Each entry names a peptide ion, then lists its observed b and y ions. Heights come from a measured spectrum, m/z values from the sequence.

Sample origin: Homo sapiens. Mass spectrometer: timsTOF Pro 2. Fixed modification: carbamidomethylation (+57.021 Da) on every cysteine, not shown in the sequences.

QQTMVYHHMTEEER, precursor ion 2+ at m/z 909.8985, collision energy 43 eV
751.344 : 1.000 b6, 588.281 : 0.818 b5, 931.394 : 0.597 y7, 1068.453 : 0.517 y8, 794.335 : 0.472 y6,
489.213 : 0.381 b4, 1231.516 : 0.347 y9

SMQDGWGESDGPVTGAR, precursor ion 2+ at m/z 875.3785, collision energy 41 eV
772.395 : 1.000 y8, 657.368 : 0.852 y7, 1045.491 : 0.834 y11, 988.469 : 0.737 y10, 303.178 : 0.674 y3,
891.330 : 0.657 b8, 462.165 : 0.611 b4, 762.288 : 0.600 b7, 404.225 : 0.491 y4, 519.187 : 0.491 b5,
600.346 : 0.486 y6, 978.362 : 0.474 b9, 503.294 : 0.457 y5, 859.427 : 0.457 y9, 1288.592 : 0.360 y13,
1150.411 : 0.183 b11, 1346.532 : 0.149 b13, 705.266 : 0.126 b6, 1231.570 : 0.126 y12

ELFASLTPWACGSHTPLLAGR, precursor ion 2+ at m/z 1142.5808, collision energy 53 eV
1239.626 : 1.000 y12, 529.346 : 0.931 y5, 626.398 : 0.722 y6, 727.446 : 0.646 y7, 762.403 : 0.472 b7,
1168.589 : 0.444 y11, 1008.559 : 0.438 y10, 864.505 : 0.431 y8, 951.537 : 0.333 y9, 1425.706 : 0.160 y13

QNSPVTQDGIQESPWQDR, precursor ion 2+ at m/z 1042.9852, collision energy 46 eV
627.310 : 1.000 b6, 870.395 : 0.816 b8, 526.262 : 0.804 b5, 330.141 : 0.718 b3, 1215.575 : 0.699 y10,
701.337 : 0.632 y5, 1384.634 : 0.632 b13, 917.411 : 0.503 y7, 1158.554 : 0.466 y9, 1040.501 : 0.460 b10,
1045.470 : 0.417 y8, 755.368 : 0.307 b7, 788.369 : 0.294 y6, 1330.602 : 0.258 y11

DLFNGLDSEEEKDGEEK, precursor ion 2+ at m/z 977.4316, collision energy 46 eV
547.251 : 1.000 b5, 834.384 : 0.815 y7, 376.187 : 0.689 b3, 1179.501 : 0.641 y10, 462.219 : 0.592 y4,
705.341 : 0.592 y6, 963.427 : 0.583 y8, 1464.634 : 0.563 y13, 577.246 : 0.495 y5, 1294.528 : 0.437 y11,
660.335 : 0.262 b6

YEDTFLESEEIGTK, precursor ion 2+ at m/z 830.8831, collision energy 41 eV
509.188 : 1.000 b4, 898.383 : 0.667 b7, 418.266 : 0.659 y4, 1152.578 : 0.602 y10, 1253.626 : 0.602 y11,
1005.510 : 0.545 y9, 763.383 : 0.528 y7, 892.426 : 0.512 y8, 676.351 : 0.504 y6, 769.340 : 0.423 b6,
547.309 : 0.358 y5

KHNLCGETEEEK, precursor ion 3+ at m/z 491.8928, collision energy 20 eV
599.761 : 1.000 b10²⁺, 673.288 : 0.977 y11²⁺, 635.288 : 0.908 y5, 534.241 : 0.804 y4, 493.288 : 0.792 b4,
547.737 : 0.711 y9²⁺, 981.383 : 0.630 y8, 821.352 : 0.595 y7, 764.331 : 0.393 y6, 653.319 : 0.052 b5